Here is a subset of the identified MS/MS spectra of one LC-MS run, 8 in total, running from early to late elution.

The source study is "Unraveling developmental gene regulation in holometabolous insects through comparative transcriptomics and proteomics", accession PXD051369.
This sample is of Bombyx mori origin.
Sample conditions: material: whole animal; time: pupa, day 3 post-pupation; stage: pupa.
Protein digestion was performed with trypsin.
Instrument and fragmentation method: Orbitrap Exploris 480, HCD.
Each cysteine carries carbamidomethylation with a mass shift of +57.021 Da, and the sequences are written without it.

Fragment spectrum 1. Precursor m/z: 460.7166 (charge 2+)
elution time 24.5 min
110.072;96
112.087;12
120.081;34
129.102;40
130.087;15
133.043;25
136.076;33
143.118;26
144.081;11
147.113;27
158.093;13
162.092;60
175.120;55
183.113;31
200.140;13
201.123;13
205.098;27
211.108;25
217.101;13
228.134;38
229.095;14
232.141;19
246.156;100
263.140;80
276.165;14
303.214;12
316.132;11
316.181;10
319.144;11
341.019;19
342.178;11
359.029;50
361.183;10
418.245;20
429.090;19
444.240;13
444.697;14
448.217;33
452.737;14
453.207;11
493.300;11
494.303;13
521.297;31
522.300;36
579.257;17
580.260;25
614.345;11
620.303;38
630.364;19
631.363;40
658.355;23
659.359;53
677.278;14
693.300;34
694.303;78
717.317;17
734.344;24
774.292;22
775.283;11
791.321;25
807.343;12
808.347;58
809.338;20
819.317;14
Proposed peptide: LNNMSDAR
Chance of being right: 0.99
Mods: none
Elemental formula: C35H61N13O14S
Peak assignments:
110.072;96 <?>
112.087;12 <imm R-NH3>
120.081;34 <?>
129.102;40 <?>
130.087;15 <?>
133.043;25 <?>
136.076;33 <?>
143.118;26 <?>
144.081;11 <?>
147.113;27 <?>
158.093;13 <y1-NH3+>
162.092;60 <?>
175.120;55 <y1+>
183.113;31 <?>
200.140;13 <a2+>
201.123;13 <?>
205.098;27 <?>
211.108;25 <b2-NH3+>
217.101;13 <?>
228.134;38 <b2+>
229.095;14 <?>
232.141;19 <?>
246.156;100 <y2+>
263.140;80 <?>
276.165;14 <?>
303.214;12 <?>
316.132;11 <?>
316.181;10 <?>
319.144;11 <?>
341.019;19 <?>
342.178;11 <b3+>
359.029;50 <?>
361.183;10 <y3+>
418.245;20 <?>
429.090;19 <?>
444.240;13 <?>
444.697;14 <?>
448.217;33 <y4+>
452.737;14 <?>
453.207;11 <?>
493.300;11 <?>
494.303;13 <?>
521.297;31 <?>
522.300;36 <?>
579.257;17 <y5+>
580.260;25 <?>
614.345;11 <?>
620.303;38 <?>
630.364;19 <?>
631.363;40 <?>
658.355;23 <?>
659.359;53 <?>
677.278;14 <?>
693.300;34 <y6+>
694.303;78 <?>
717.317;17 <?>
734.344;24 <?>
774.292;22 <?>
775.283;11 <?>
791.321;25 <?>
807.343;12 <y7+>
808.347;58 <?>
809.338;20 <?>
819.317;14 <?>

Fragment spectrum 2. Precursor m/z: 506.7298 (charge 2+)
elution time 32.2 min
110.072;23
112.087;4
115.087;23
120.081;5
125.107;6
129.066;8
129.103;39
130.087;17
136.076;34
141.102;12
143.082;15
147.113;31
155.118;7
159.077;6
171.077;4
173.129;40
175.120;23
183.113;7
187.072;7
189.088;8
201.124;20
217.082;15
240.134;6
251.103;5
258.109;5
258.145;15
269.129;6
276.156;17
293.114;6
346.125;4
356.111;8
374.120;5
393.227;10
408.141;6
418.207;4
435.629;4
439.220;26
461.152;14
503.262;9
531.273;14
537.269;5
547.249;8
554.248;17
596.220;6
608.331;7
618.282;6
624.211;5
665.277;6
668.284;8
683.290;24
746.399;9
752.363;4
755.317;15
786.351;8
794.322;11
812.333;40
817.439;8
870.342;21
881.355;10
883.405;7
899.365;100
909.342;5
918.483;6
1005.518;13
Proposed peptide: LSEEDYEK
Chance of being right: 0.99
Mods: none
Elemental formula: C43H65N9O19
Protein: CAP-Gly domain-containing protein (A0A8R1WJW1)
Peak assignments:
110.072;23 <?>
112.087;4 <?>
115.087;23 <?>
120.081;5 <?>
125.107;6 <?>
129.066;8 <?>
129.103;39 <y1-H2O+>
130.087;17 <y1-NH3+>
136.076;34 <imm Y>
141.102;12 <?>
143.082;15 <?>
147.113;31 <y1+>
155.118;7 <?>
159.077;6 <?>
171.077;4 <?>
173.129;40 <a2+>
175.120;23 <?>
183.113;7 <b2-H2O+>
187.072;7 <?>
189.088;8 <int(SE-CO)>
201.124;20 <b2+>
217.082;15 <int(SE)>
240.134;6 <?>
251.103;5 <?>
258.109;5 <?>
258.145;15 <y2-H2O+>
269.129;6 <?>
276.156;17 <y2+>
293.114;6 <int(YE)>
346.125;4 <int(SEE)>
356.111;8 <int(EED-H2O)>
374.120;5 <int(EED)>
393.227;10 <?>
408.141;6 <int(EDY)>
418.207;4 <?>
435.629;4 <?>
439.220;26 <y3+>
461.152;14 <int(SEED)>
503.262;9 <?>
531.273;14 <?>
537.269;5 <?>
547.249;8 <?>
554.248;17 <y4+>
596.220;6 <?>
608.331;7 <?>
618.282;6 <?>
624.211;5 <?>
665.277;6 <y5-H2O+>
668.284;8 <?>
683.290;24 <y5+>
746.399;9 <?>
752.363;4 <?>
755.317;15 <?>
786.351;8 <?>
794.322;11 <y6-H2O+>
812.333;40 <y6+>
817.439;8 <?>
870.342;21 <?>
881.355;10 <y7-H2O+>
883.405;7 <?>
899.365;100 <y7+>
909.342;5 <?>
918.483;6 <?>
1005.518;13 <?>
Another precursor seems to contribute: AGESAVSTASKPQMR [z=3] - b2+ at 129.066, y1+ at 175.120, b3+ at 258.109, y4+ at 531.273, y6+ at 746.399, y7+ at 817.439, y8+ at 918.483, y9+ at 1005.518

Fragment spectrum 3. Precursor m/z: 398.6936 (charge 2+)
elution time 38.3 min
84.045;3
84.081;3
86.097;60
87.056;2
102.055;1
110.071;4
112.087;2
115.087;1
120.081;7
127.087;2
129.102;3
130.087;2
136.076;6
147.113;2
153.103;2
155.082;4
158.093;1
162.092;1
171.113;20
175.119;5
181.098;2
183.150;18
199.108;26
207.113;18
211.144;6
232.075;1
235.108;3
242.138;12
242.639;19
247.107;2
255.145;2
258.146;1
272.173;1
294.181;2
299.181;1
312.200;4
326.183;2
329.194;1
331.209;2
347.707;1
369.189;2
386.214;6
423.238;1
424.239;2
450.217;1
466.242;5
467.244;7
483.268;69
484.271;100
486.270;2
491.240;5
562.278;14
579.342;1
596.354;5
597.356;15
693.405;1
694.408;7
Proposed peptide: SFACVGR
Chance of being right: 0.90
Mods: only the fixed ones
Elemental formula: C33H53N11O10S
Protein: GDP-mannose 4,6-dehydratase (101735837, A0A8R1WNJ8)
Peak assignments:
84.045;3 <?>
84.081;3 <?>
86.097;60 <?>
87.056;2 <?>
102.055;1 <?>
110.071;4 <?>
112.087;2 <imm R-NH3>
115.087;1 <?>
120.081;7 <imm F>
127.087;2 <?>
129.102;3 <?>
130.087;2 <?>
136.076;6 <?>
147.113;2 <?>
153.103;2 <?>
155.082;4 <?>
158.093;1 <y1-NH3+>
162.092;1 <?>
171.113;20 <?>
175.119;5 <y1+>
181.098;2 <?>
183.150;18 <?>
199.108;26 <?>
207.113;18 <a2+>
211.144;6 <?>
232.075;1 <?>
235.108;3 <b2+>
242.138;12 <?>
242.639;19 <?>
247.107;2 <?>
255.145;2 <?>
258.146;1 <?>
272.173;1 <?>
294.181;2 <?>
299.181;1 <?>
312.200;4 <?>
326.183;2 <?>
329.194;1 <?>
331.209;2 <y3+>
347.707;1 <?>
369.189;2 <?>
386.214;6 <?>
423.238;1 <?>
424.239;2 <?>
450.217;1 <?>
466.242;5 <?>
467.244;7 <?>
483.268;69 <?>
484.271;100 <?>
486.270;2 <?>
491.240;5 <y4+>
562.278;14 <y5+>
579.342;1 <?>
596.354;5 <?>
597.356;15 <?>
693.405;1 <?>
694.408;7 <?>
Another precursor seems to contribute: TPIPGGPR [z=2] - b2+ at 199.108, y2+ at 272.173, y3+ at 329.194, y4+ at 386.214, y5+ at 483.268, y6+ at 596.354, y7+ at 693.405

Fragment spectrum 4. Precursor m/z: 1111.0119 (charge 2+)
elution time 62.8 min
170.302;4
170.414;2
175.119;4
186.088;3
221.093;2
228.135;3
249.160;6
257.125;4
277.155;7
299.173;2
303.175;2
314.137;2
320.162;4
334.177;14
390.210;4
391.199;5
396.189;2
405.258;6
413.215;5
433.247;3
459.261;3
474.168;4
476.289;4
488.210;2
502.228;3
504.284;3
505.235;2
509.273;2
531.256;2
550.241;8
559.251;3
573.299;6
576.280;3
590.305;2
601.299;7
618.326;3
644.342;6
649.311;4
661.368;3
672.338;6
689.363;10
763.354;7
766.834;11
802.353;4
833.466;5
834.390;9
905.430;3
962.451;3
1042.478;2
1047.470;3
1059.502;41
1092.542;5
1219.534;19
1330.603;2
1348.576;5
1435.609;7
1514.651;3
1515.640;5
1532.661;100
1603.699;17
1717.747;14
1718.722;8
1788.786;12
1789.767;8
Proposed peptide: LYGVANAPSECPGAANVCSQR
Chance of being right: 0.99
Mods: only the fixed ones
Elemental formula: C91H145N29O32S2
Peak assignments:
170.302;4 <?>
170.414;2 <?>
175.119;4 <y1+>
186.088;3 <int(AN)>
221.093;2 <int(YG)>
228.135;3 <int(GVA)>
249.160;6 <a2+>
257.125;4 <int(ANA)>
277.155;7 <b2+>
299.173;2 <?>
303.175;2 <y2+>
314.137;2 <int(PSE)>
320.162;4 <int(YGV)>
334.177;14 <b3+>
390.210;4 <y3+>
391.199;5 <int(YGVA)>
396.189;2 <?>
405.258;6 <?>
413.215;5 <?>
433.247;3 <b4+>
459.261;3 <?>
474.168;4 <int(PSEC)>
476.289;4 <a5+>
488.210;2 <?>
502.228;3 <?>
504.284;3 <b5+>
505.235;2 <?>
509.273;2 <?>
531.256;2 <?>
550.241;8 <y4+>
559.251;3 <?>
573.299;6 <?>
576.280;3 <?>
590.305;2 <?>
601.299;7 <b6-NH3+>
618.326;3 <b6+>
644.342;6 <?>
649.311;4 <y5+>
661.368;3 <a7+>
672.338;6 <b7-NH3+>
689.363;10 <b7+>
763.354;7 <y6+>
766.834;11 <y14++>
802.353;4 <y15++>
833.466;5 <?>
834.390;9 <y7+>
905.430;3 <y8+>
962.451;3 <y9+>
1042.478;2 <y10-NH3+>
1047.470;3 <?>
1059.502;41 <y10+>
1092.542;5 <?>
1219.534;19 <y11+>
1330.603;2 <?>
1348.576;5 <y12+>
1435.609;7 <y13+>
1514.651;3 <y14-H2O+>
1515.640;5 <y14-NH3+>
1532.661;100 <y14+>
1603.699;17 <y15+>
1717.747;14 <y16+>
1718.722;8 <?>
1788.786;12 <y17+>
1789.767;8 <?>

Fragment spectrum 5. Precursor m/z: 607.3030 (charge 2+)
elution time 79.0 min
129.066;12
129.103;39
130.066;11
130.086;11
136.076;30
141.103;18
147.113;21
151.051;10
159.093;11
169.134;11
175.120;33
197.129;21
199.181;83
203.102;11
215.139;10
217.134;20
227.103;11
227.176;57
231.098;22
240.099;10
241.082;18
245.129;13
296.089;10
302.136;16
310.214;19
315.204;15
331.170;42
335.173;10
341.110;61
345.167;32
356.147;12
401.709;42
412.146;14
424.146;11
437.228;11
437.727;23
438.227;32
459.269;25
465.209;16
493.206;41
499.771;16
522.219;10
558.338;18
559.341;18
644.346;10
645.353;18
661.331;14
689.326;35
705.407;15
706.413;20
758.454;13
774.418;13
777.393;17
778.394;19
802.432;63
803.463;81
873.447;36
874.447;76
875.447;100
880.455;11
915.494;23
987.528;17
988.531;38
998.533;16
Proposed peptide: [Gln->pyro-Glu]-QDNAPFVANVR
Chance of being right: 0.90
Mods: cyclisation to pyroglutamate on the N-terminus
Elemental formula: C53H80N16O17
Peak assignments:
129.066;12 <?>
129.103;39 <?>
130.066;11 <?>
130.086;11 <?>
136.076;30 <?>
141.103;18 <?>
147.113;21 <?>
151.051;10 <?>
159.093;11 <?>
169.134;11 <?>
175.120;33 <y1+>
197.129;21 <?>
199.181;83 <?>
203.102;11 <?>
215.139;10 <?>
217.134;20 <?>
227.103;11 <?>
227.176;57 <?>
231.098;22 <?>
240.099;10 <?>
241.082;18 <?>
245.129;13 <?>
296.089;10 <?>
302.136;16 <?>
310.214;19 <?>
315.204;15 <?>
331.170;42 <?>
335.173;10 <?>
341.110;61 <b3+>
345.167;32 <?>
356.147;12 <?>
401.709;42 <?>
412.146;14 <b4+>
424.146;11 <?>
437.228;11 <?>
437.727;23 <?>
438.227;32 <?>
459.269;25 <y4+>
465.209;16 <?>
493.206;41 <?>
499.771;16 <?>
522.219;10 <?>
558.338;18 <y5+>
559.341;18 <?>
644.346;10 <?>
645.353;18 <?>
661.331;14 <?>
689.326;35 <?>
705.407;15 <y6+>
706.413;20 <?>
758.454;13 <?>
774.418;13 <?>
777.393;17 <?>
778.394;19 <?>
802.432;63 <?>
803.463;81 <?>
873.447;36 <?>
874.447;76 <?>
875.447;100 <?>
880.455;11 <?>
915.494;23 <?>
987.528;17 <?>
988.531;38 <?>
998.533;16 <?>

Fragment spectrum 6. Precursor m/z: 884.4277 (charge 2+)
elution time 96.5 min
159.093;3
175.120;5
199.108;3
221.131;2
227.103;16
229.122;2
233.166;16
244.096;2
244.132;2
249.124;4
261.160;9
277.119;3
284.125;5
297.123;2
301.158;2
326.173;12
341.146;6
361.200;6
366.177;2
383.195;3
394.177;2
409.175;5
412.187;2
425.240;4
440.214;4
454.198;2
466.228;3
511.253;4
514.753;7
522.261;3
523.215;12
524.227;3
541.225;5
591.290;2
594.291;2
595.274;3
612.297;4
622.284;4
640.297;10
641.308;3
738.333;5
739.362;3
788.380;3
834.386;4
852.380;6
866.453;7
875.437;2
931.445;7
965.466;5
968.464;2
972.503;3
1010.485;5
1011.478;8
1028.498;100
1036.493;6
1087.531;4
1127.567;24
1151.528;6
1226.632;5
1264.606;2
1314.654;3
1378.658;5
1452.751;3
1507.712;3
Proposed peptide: LFEGGLDALNSEIM[Oxidation]DK
Chance of being right: 0.99
Mods: oxidation on M14
Elemental formula: C76H122N18O28S
Protein: Troponin T (692913, A0A8R2LZ27)
Peak assignments:
159.093;3 <?>
175.120;5 <?>
199.108;3 <?>
221.131;2 <?>
227.103;16 <?>
229.122;2 <?>
233.166;16 <a2+>
244.096;2 <?>
244.132;2 <y2-H2O+>
249.124;4 <?>
261.160;9 <b2+>
277.119;3 <?>
284.125;5 <?>
297.123;2 <?>
301.158;2 <?>
326.173;12 <?>
341.146;6 <?>
361.200;6 <?>
366.177;2 <?>
383.195;3 <?>
394.177;2 <?>
409.175;5 <y3+>
412.187;2 <?>
425.240;4 <?>
440.214;4 <?>
454.198;2 <?>
466.228;3 <?>
511.253;4 <?>
514.753;7 <?>
522.261;3 <y4+>
523.215;12 <?>
524.227;3 <?>
541.225;5 <?>
591.290;2 <?>
594.291;2 <?>
595.274;3 <?>
612.297;4 <?>
622.284;4 <?>
640.297;10 <?>
641.308;3 <?>
738.333;5 <y6+>
739.362;3 <?>
788.380;3 <y7-CH4SO+>
834.386;4 <?>
852.380;6 <y7+>
866.453;7 <?>
875.437;2 <parent-H2O++>
931.445;7 <?>
965.466;5 <y8+>
968.464;2 <?>
972.503;3 <y9-CH4SO+>
1010.485;5 <?>
1011.478;8 <?>
1028.498;100 <?>
1036.493;6 <y9+>
1087.531;4 <y10-CH4SO+>
1127.567;24 <?>
1151.528;6 <y10+>
1226.632;5 <?>
1264.606;2 <y11+>
1314.654;3 <y13-CH4SO+>
1378.658;5 <y13+>
1452.751;3 <?>
1507.712;3 <y14+>
Another precursor seems to contribute: EAGGPEVVPPGWTEWR [z=2] - y1+ at 175.120, y2+ at 361.200, b5+ at 412.187, b6+ at 541.225, y4+ at 591.290, b7+ at 640.297, b8+ at 739.362, y6+ at 834.386, y7+ at 931.445, y8+ at 1028.498, y9+ at 1127.567, y10+ at 1226.632

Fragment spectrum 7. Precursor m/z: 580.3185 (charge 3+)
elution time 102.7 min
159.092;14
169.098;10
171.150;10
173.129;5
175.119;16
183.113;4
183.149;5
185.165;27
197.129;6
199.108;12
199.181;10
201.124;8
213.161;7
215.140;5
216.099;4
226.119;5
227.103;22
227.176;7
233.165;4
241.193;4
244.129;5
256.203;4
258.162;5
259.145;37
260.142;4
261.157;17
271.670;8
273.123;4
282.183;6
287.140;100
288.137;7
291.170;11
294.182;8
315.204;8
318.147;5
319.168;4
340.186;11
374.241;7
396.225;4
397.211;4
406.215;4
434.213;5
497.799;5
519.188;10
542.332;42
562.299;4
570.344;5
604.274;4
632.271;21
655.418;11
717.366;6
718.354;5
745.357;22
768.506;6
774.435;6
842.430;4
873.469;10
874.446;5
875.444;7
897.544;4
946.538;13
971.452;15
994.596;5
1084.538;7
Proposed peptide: KDCDILPEIIPALNK
Chance of being right: 0.99
Mods: only the fixed ones
Elemental formula: C77H131N19O24S
Protein: UDP-glucose:glycoprotein glucosyltransferase (A0A8R2R505)
Peak assignments:
159.092;14 <?>
169.098;10 <?>
171.150;10 <?>
173.129;5 <?>
175.119;16 <?>
183.113;4 <?>
183.149;5 <?>
185.165;27 <?>
197.129;6 <?>
199.108;12 <?>
199.181;10 <?>
201.124;8 <?>
213.161;7 <?>
215.140;5 <?>
216.099;4 <?>
226.119;5 <b2-H2O+>
227.103;22 <b2-NH3+>
227.176;7 <?>
233.165;4 <?>
241.193;4 <?>
244.129;5 <b2+>
256.203;4 <?>
258.162;5 <?>
259.145;37 <?>
260.142;4 <?>
261.157;17 <y2+>
271.670;8 <y5++>
273.123;4 <?>
282.183;6 <int(IPA)>
287.140;100 <?>
288.137;7 <?>
291.170;11 <?>
294.182;8 <?>
315.204;8 <?>
318.147;5 <?>
319.168;4 <?>
340.186;11 <int(LPE)>
374.241;7 <y3+>
396.225;4 <int(PALN)>
397.211;4 <?>
406.215;4 <?>
434.213;5 <?>
497.799;5 <y9++>
519.188;10 <b4+>
542.332;42 <y5+>
562.299;4 <?>
570.344;5 <?>
604.274;4 <a5+>
632.271;21 <b5+>
655.418;11 <y6+>
717.366;6 <a6+>
718.354;5 <?>
745.357;22 <b6+>
768.506;6 <y7+>
774.435;6 <?>
842.430;4 <?>
873.469;10 <?>
874.446;5 <?>
875.444;7 <?>
897.544;4 <y8+>
946.538;13 <?>
971.452;15 <b8+>
994.596;5 <y9+>
1084.538;7 <b9+>

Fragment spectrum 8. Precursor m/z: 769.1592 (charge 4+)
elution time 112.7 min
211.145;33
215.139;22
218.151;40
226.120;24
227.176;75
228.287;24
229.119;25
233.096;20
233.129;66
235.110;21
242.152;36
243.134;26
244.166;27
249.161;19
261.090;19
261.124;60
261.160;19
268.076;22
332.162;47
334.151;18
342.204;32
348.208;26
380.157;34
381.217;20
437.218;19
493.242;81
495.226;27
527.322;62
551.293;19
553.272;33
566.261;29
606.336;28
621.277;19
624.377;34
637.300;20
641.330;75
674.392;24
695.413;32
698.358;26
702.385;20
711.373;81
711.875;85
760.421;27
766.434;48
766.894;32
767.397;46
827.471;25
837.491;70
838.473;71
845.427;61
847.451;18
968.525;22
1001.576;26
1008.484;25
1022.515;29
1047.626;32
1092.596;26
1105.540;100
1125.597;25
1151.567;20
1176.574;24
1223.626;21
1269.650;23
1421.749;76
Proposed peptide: KDPALVAAAPLITAPYAYAAPYGFPYYAK
Chance of being right: 0.90
Mods: none
Elemental formula: C151H217N31O38
Protein: Putative cuticle protein (BmorCPR134, C0H6X6)
Peak assignments:
211.145;33 <?>
215.139;22 <?>
218.151;40 <y2+>
226.120;24 <b2-H2O+>
227.176;75 <?>
228.287;24 <?>
229.119;25 <?>
233.096;20 <?>
233.129;66 <?>
235.110;21 <?>
242.152;36 <int(VAA)>
243.134;26 <?>
244.166;27 <?>
249.161;19 <?>
261.090;19 <?>
261.124;60 <?>
261.160;19 <?>
268.076;22 <?>
332.162;47 <int(APY)>
334.151;18 <?>
342.204;32 <?>
348.208;26 <b7++>
380.157;34 <?>
381.217;20 <y3+>
437.218;19 <?>
493.242;81 <?>
495.226;27 <int(PYAY)>
527.322;62 <?>
551.293;19 <?>
553.272;33 <y9++>
566.261;29 <int(PYAYA)>
606.336;28 <?>
621.277;19 <?>
624.377;34 <b6+>
637.300;20 <int(PYAYAA)>
641.330;75 <y5+>
674.392;24 <?>
695.413;32 <b7+>
698.358;26 <?>
702.385;20 <?>
711.373;81 <?>
711.875;85 <?>
760.421;27 <?>
766.434;48 <?>
766.894;32 <?>
767.397;46 <?>
827.471;25 <?>
837.491;70 <b9+>
838.473;71 <?>
845.427;61 <y7+>
847.451;18 <?>
968.525;22 <?>
1001.576;26 <?>
1008.484;25 <y8+>
1022.515;29 <?>
1047.626;32 <b11+>
1092.596;26 <?>
1105.540;100 <y9+>
1125.597;25 <?>
1151.567;20 <?>
1176.574;24 <y10+>
1223.626;21 <?>
1269.650;23 <?>
1421.749;76 <?>